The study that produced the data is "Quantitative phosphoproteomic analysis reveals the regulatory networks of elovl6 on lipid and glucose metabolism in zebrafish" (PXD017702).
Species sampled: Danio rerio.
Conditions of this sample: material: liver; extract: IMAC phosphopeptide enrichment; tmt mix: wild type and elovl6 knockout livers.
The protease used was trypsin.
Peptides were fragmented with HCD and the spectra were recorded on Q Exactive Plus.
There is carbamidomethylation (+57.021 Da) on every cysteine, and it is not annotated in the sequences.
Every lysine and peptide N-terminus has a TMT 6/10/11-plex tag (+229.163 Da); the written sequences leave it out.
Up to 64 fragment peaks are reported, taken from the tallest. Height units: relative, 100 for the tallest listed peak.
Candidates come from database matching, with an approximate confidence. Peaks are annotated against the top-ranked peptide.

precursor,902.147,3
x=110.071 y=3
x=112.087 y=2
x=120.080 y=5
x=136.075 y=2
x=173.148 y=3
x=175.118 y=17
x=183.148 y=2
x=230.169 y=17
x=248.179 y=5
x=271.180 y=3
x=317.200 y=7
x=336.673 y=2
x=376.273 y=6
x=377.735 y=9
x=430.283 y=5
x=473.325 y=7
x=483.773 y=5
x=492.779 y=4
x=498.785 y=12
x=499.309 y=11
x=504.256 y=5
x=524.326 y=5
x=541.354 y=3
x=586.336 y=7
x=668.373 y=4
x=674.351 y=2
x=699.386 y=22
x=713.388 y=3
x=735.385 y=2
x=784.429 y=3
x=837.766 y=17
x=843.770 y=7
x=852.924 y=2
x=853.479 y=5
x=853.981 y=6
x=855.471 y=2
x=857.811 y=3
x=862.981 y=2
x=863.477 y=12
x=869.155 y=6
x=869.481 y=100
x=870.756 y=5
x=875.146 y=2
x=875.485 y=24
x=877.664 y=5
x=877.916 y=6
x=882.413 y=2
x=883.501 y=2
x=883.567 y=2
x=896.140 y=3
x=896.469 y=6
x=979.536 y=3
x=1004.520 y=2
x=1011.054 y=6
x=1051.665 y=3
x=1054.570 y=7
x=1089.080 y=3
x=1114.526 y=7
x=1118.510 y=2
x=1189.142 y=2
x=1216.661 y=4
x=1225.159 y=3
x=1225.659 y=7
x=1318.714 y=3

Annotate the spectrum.
869.481,precursor-98(3+)
230.169,cleaved tag
175.118,y1
498.785,y9(2+)
499.309,b3-98
377.735,y6(2+)
317.200,b1
1054.570,y20(2+)
586.336,b4-98
1011.054,y19(2+)
896.469,precursor-17(3+)
524.326,y4-17
430.283,b2
668.373,y12(2+)
1216.661,b22-98(2+)
541.354,y4
1089.080,y21-98(2+)
784.429,b6-98
1318.714,y12-17
979.536,y9-17
271.180,y4(2+)
896.140,precursor-18(3+)
112.087,immonium R-17
883.501,b7-98
882.413,b6

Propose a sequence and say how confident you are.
{"SLS[+79.9663]SPTVTLSSPLEGANNVPIRR": "85%", "SLSS[+79.9663]PTVTLSSPLEGANNVPIRR": "15%"}

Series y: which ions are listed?
y1, y4, y6, y9, y12, y19 and y20.

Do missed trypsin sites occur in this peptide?
1, on the C-terminal side of R22.

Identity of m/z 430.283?
m/z: 430.283 | Ion: b2 | Description: the first 2 residues (SL), charge 1+

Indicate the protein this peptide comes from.
E3 ubiquitin-protein ligase NEDD4-like (nedd4l, A0A8M9PD40), residues 745 to 767.